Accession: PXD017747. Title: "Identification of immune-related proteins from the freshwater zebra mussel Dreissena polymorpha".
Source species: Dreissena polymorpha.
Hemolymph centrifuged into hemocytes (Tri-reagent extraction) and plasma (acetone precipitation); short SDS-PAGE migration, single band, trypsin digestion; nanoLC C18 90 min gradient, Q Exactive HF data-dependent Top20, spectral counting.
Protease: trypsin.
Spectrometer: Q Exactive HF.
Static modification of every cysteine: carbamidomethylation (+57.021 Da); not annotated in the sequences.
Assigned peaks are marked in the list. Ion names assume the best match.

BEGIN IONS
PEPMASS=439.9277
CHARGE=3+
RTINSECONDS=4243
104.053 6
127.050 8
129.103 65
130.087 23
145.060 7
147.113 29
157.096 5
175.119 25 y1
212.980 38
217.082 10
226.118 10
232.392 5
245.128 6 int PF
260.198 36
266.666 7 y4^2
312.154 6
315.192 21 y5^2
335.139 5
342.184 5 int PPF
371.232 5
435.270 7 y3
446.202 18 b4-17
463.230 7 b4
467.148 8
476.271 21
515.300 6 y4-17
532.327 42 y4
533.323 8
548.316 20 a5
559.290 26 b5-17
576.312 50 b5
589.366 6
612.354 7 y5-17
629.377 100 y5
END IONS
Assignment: KGYNLLPPFIR (0.99)
Mods: none
Formula: C64H100N16O14
Error: +0.6 ppm
Explained intensity: 54%
Bond coverage: 6 of 10
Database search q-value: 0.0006
Protein match: Nicotinamide phosphoribosyltransferase (DPMN_130006, A0A9D4H6T9)
Residues: 335-345
Order taken from the database: K1-N4, F9-I10